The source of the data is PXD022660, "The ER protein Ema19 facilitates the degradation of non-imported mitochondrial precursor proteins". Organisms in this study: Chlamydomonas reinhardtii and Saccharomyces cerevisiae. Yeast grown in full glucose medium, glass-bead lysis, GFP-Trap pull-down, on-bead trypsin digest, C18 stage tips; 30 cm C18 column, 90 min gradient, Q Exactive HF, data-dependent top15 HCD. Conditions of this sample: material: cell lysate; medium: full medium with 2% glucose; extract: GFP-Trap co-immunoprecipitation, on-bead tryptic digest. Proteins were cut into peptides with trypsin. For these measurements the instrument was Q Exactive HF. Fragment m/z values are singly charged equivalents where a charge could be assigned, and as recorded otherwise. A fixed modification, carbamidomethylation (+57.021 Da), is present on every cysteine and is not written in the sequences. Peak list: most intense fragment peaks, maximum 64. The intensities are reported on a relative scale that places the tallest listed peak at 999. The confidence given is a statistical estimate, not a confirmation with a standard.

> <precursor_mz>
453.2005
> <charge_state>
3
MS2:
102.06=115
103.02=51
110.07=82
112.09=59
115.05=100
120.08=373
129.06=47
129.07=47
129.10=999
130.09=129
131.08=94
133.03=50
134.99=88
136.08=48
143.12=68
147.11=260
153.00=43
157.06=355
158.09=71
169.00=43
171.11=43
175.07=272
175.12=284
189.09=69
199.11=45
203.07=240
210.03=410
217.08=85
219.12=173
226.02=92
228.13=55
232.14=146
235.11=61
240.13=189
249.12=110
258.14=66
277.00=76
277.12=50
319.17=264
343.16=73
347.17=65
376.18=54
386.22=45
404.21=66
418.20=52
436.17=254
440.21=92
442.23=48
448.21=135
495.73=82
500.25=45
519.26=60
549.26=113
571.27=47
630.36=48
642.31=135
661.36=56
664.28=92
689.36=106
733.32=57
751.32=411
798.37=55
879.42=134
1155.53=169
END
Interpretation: SDFEKSDTEGSR (confidence 99%)
Elemental formula: C54H84N16O25 | Calculated mass: 1356.5794 Da | Precursor error: +0.2 ppm | Cleavages seen: 8 of 11 | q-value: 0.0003 | Order taken from the database: S1-D2, F3-E4, G10-S11
Fragment annotation: 175.12: y1, 319.17: y3, 448.21: y4, 549.26: y5, 664.28: y6, 751.32: y7, 879.42: y8, 440.21: y8++, 1155.53: y10, 203.07: b2, 158.09: y1-NH3, 733.32: y7-H2O, 495.73: y9-H2O++, 175.07: a2, 102.06: E immonium, 112.09: R-NH3 immonium, 120.08: F immonium